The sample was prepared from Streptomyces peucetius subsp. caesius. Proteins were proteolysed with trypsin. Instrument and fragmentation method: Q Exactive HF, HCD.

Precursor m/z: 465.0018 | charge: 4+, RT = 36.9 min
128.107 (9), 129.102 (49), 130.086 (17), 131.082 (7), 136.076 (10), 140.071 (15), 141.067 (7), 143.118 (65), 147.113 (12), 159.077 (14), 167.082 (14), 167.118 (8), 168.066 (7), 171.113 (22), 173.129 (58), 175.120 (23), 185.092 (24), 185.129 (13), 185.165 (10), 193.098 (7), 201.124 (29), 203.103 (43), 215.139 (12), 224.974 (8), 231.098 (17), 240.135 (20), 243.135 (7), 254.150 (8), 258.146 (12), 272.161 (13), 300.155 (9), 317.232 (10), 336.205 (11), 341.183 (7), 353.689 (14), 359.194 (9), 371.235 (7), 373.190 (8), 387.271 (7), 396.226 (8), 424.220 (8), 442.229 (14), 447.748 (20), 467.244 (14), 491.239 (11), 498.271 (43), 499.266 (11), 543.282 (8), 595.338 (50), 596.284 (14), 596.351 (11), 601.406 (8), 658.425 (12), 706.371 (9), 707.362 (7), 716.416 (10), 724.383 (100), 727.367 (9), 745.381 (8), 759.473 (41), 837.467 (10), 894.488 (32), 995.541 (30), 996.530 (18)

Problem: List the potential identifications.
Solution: TEKTTTTVTGIEMFR[+14.0157]K
Posterior probability: 85%

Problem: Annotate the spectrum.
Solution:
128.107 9 unassigned
129.102 49 y1-H2O
130.086 17 y1-NH3
131.082 7 TG-CO internal
136.076 10 unassigned
140.071 15 unassigned
141.067 7 TG-H2O internal
143.118 65 GI-CO internal
147.113 12 y1
159.077 14 TG internal
167.082 14 unassigned
167.118 8 unassigned
168.066 7 unassigned
171.113 22 GI internal
173.129 58 TV-CO internal
175.120 23 unassigned
185.092 24 unassigned
185.129 13 unassigned
185.165 10 unassigned
193.098 7 unassigned
201.124 29 TV internal
203.103 43 a2
215.139 12 IE-CO internal
224.974 8 unassigned
231.098 17 b2
240.135 20 EK-H2O internal
243.135 7 IE internal
254.150 8 TGI-H2O internal
258.146 12 EK internal
272.161 13 TGI internal
300.155 9 GIE internal
317.232 10 y2
336.205 11 unassigned
341.183 7 b3-H2O
353.689 14 y5-H2O²⁺
359.194 9 b3
371.235 7 unassigned
373.190 8 b7-H2O²⁺
387.271 7 unassigned
396.226 8 unassigned
424.220 8 unassigned
442.229 14 b4-H2O
447.748 20 y7²⁺
467.244 14 unassigned
491.239 11 unassigned
498.271 43 y8²⁺
499.266 11 unassigned
543.282 8 b5-H2O
595.338 50 y4
596.284 14 unassigned
596.351 11 unassigned
601.406 8 unassigned
658.425 12 unassigned
706.371 9 y5-H2O
707.362 7 y5-NH3
716.416 10 unassigned
724.383 100 y5
727.367 9 unassigned
745.381 8 b7-H2O
759.473 41 unassigned
837.467 10 y6
894.488 32 y7
995.541 30 y8
996.530 18 unassigned

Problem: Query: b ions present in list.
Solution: b2 and b3.